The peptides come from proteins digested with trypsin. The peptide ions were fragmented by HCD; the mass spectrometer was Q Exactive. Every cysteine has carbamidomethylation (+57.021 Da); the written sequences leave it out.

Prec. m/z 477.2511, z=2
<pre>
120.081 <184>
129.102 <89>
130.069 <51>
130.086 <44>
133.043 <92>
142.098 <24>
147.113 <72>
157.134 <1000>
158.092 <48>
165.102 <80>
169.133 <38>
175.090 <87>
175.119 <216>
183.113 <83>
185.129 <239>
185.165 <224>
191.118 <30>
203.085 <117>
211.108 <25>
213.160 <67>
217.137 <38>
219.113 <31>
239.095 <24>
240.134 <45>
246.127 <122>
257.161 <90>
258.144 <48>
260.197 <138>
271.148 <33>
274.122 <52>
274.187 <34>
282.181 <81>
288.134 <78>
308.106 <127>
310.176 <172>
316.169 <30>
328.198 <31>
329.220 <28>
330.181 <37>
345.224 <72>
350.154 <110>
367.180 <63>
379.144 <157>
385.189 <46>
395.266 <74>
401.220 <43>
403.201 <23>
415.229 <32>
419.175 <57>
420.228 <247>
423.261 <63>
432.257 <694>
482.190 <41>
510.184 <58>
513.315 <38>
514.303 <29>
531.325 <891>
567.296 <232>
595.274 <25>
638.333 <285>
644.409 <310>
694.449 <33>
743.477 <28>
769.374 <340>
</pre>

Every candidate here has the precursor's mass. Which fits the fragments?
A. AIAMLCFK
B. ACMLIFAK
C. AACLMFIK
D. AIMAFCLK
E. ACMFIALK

AIMAFCLK (D).

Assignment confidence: 99%
Assigned peaks: 120.081 [F immonium], 129.102 [y1-H2O], 130.086 [y1-NH3], 133.043 [C(cam) immonium], 147.113 [y1], 157.134 [a2], 185.129 [b2], 260.197 [y2], 316.169 [b3], 350.154 [internal-MAF], 379.144 [internal-AFC], 385.189 [y6++], 403.201 [y3-NH3], 420.228 [y3], 510.184 [internal-MAFC], 567.296 [y4], 638.333 [y5], 769.374 [y6]